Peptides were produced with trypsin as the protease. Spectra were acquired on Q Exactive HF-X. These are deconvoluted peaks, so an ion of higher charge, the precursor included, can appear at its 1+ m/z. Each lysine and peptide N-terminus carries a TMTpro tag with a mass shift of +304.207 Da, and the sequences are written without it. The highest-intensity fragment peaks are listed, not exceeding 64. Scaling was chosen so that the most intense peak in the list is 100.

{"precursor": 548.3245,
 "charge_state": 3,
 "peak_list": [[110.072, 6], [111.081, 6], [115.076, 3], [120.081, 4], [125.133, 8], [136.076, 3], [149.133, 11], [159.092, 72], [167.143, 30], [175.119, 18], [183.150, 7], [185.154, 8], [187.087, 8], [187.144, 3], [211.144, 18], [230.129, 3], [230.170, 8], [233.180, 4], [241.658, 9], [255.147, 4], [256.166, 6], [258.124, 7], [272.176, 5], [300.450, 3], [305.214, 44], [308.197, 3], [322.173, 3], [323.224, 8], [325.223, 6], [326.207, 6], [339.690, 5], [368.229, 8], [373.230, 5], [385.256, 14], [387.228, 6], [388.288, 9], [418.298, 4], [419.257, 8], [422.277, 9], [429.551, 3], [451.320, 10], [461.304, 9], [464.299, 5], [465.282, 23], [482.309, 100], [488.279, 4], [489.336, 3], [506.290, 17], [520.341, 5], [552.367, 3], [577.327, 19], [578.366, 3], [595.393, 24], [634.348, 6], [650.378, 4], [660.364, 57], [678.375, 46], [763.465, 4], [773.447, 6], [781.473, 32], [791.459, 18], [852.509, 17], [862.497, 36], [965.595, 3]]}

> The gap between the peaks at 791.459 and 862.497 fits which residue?
Here the gap is 71.038, a match for alanine (A) with its residue mass of 71.037.

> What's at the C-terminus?
Arginine (R)

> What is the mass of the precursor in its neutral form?
1641.952 Da, the result of (m/z minus 1.00728) times 3.

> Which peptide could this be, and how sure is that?
NSATLAWLPPLR
Certainty: almost certain, 99%

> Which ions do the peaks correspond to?
mz,ion
482.309,y4
159.092,imm. W
660.364,b4-H2O
678.375,b4
305.214,tag ion
862.497,b6
781.473,y6
595.393,y5
465.282,y4-NH3
577.327,b3
791.459,b5
211.144,LP internal
175.119,y1
852.509,y7
506.290,b2
385.256,y3
241.658,y4++
419.257,b1
368.229,y3-NH3
258.124,AW internal
183.150,LP-CO internal
773.447,b5-H2O
464.299,y4-H2O
488.279,b2-H2O
763.465,a5
650.378,a4
965.595,y8
230.129,AW-CO internal
308.197,LPP internal
578.366,y5-NH3